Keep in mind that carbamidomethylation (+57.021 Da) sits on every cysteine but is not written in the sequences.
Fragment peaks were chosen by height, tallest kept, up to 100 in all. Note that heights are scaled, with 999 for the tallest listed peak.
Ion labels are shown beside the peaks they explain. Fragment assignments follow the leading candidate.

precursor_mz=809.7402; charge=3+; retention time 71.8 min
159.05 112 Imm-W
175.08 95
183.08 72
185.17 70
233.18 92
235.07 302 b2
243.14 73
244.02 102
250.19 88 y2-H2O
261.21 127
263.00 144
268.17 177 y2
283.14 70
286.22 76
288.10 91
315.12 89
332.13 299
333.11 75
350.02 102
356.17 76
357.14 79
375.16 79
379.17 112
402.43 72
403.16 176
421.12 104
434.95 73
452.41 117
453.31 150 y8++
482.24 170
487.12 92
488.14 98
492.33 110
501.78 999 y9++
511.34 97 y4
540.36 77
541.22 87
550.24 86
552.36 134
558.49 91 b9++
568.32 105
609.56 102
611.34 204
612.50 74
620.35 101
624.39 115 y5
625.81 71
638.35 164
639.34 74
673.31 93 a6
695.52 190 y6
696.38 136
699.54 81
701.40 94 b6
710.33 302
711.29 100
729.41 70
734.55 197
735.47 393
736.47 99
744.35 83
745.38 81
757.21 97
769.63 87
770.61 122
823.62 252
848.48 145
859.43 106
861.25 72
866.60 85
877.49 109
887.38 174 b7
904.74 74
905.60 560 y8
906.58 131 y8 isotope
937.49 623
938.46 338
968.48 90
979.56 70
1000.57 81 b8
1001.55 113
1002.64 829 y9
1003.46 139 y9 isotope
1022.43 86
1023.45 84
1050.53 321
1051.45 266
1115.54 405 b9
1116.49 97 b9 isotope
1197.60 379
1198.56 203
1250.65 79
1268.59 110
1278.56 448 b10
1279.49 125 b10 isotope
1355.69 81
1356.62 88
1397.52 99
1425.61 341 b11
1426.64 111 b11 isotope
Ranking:
1. FSEAEHWLDYFPPLAIQDLK[Label:13C(6)15N(2)] 99%
Molecular formula: C110[13C]6H163N23[15N]2O32
Calculated mass: 2426.2038 Da
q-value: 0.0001
Observed mass: 2426.199 Da
Order taken from the database: F1-S2, E3-H6, P13-L14, Q17-D18, L19-K20

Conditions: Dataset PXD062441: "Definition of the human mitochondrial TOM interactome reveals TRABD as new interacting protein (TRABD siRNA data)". Sample organism: Homo sapiens. Sample conditions: strain: HEK293 Flp-In T-REx; material: whole cell lysate; medium: SILAC DMEM high glucose with 10% dialyzed FBS; time: 72 h after siRNA transfection; silac mix: TRABD siRNA versus non-targeting siRNA. Enzymatic digestion was performed using trypsin. Fragmentation: HCD; instrument: Orbitrap Ascend. Expect fragment mass errors of up to 0.5 m/z.